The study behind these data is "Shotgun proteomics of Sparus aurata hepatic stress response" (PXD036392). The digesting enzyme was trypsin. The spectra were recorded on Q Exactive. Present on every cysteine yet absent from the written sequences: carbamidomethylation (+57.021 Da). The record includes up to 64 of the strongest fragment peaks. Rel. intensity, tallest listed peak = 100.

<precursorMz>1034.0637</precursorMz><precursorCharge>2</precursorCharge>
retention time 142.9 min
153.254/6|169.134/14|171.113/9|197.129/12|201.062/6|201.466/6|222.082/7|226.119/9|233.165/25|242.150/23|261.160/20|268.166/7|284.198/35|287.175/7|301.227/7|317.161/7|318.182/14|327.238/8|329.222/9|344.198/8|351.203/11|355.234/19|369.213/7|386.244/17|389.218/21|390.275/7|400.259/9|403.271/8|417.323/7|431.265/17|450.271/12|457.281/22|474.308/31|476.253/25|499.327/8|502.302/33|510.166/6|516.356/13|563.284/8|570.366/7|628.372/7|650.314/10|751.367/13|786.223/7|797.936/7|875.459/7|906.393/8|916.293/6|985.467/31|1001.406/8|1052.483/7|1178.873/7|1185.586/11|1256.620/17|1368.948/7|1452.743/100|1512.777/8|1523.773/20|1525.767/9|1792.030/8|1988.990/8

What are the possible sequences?
LFIGLAPVATVSFTSSPMTK
Confidence in the match: 0.98

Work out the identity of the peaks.
233.165 [a2], 242.150 [GLA internal], 261.160 [b2], 268.166 [APV internal], 284.198 [IGL internal], 318.182 [FIG internal], 355.234 [IGLA internal], 369.213 [PVAT internal], 403.271 [a4], 431.265 [b4], 476.253 [y4], 563.284 [y5], 650.314 [y6], 751.367 [y7], 985.467 [y9], 1185.586 [y11], 1256.620 [y12], 1452.743 [y14], 1523.773 [y15]

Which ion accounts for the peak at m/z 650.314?
m/z 650.314 is y6: the last 6 residues (SSPMTK), charge 1+.